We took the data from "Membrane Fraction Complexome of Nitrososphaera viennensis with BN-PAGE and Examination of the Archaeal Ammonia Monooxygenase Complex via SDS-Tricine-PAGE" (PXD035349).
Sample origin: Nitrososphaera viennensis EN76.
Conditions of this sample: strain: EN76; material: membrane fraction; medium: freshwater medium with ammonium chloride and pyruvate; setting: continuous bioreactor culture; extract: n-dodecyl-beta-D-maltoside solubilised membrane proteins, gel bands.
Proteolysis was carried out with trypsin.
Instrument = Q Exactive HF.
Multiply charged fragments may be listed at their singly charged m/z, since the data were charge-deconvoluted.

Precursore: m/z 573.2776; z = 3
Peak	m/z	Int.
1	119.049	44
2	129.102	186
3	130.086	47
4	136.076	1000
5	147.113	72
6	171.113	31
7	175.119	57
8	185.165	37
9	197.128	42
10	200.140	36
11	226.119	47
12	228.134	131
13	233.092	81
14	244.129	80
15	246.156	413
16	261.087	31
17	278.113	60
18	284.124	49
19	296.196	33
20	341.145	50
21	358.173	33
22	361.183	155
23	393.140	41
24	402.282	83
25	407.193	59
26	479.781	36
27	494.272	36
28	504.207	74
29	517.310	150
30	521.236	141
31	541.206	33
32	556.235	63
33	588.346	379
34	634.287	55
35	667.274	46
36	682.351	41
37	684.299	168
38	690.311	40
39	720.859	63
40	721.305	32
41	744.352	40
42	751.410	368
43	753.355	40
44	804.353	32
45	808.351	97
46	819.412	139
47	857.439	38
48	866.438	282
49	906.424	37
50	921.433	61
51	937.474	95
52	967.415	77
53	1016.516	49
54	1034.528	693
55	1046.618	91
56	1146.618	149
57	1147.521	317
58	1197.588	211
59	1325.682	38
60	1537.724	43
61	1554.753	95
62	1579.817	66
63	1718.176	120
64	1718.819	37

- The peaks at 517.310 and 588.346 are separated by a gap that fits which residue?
  The separation is 71.036, consistent with alanine (A) at residue mass 71.037.

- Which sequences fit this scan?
  YNDKYPADYADRVK (0.99)

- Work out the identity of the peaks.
    129.102 y1-H2O
  130.086 y1-NH3
  136.076 immonium Y
  147.113 y1
  244.129 int(DK)
  261.087 b2-NH3
  278.113 b2
  284.124 int(PAD)
  358.173 int(NDK)
  393.140 b3
  402.282 y3
  407.193 int(DKY)
  504.207 b4-NH3
  517.310 y4
  521.236 b4
  588.346 y5
  667.274 b5-NH3
  684.299 b5
  720.859 y12++
  751.410 y6
  866.438 y7
  937.474 y8
  967.415 b8
  1016.516 y9-H2O
  1034.528 y9
  1197.588 y10
  1325.682 y11
  1537.724 y13-NH3
  1554.753 y13

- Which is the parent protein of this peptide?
  Uncharacterized protein (NVIE_016740, A0A060HS03), residues 1054 to 1067.

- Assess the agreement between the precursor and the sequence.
  Taking 573.2775 as the calculated m/z, the error equals +0.1 ppm.

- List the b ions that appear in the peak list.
  b2, b3, b4, b5 and b8.

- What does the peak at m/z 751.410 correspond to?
  Peak at m/z 751.410, assigned y6: the last 6 residues (YADRVK), charge 1+.